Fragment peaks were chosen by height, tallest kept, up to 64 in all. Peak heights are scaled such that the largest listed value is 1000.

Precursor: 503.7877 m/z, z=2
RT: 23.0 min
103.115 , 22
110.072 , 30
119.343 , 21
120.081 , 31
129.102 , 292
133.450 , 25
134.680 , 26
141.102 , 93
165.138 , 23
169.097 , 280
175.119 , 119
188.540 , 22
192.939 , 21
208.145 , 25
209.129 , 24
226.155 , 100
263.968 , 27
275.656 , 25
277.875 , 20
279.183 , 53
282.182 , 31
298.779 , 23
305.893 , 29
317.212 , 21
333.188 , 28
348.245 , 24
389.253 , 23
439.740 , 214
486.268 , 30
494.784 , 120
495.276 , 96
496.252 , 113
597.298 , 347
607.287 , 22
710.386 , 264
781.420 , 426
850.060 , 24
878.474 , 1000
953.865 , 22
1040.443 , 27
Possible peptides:
1. KPAITYGTR	confident
Mods: none; Chemical formula: C45H75N13O13; Precursor mass error: +0.1 ppm; Source protein: Beta-Ala-His dipeptidase (CNDP1, Q96KN2); Neutral mass: 1005.561 Da
What each peak is:
141.10: internal-PA-CO
169.10: internal-PA
175.12: y1
208.15: b2-H2O
209.13: b2-NH3
226.16: b2
279.18: b3-H2O
282.18: internal-PAI
333.19: y3
439.74: y8^2
494.78: precursor-H2O^2
495.28: precursor-NH3^2
496.25: y4
597.30: y5
710.39: y6
781.42: y7
878.47: y8

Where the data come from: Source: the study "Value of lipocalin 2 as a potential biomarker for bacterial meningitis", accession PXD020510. Source organism: Homo sapiens. The sample: material: cerebrospinal fluid. Enzymatic digestion was performed using trypsin. Acquisition instrument: Q Exactive HF.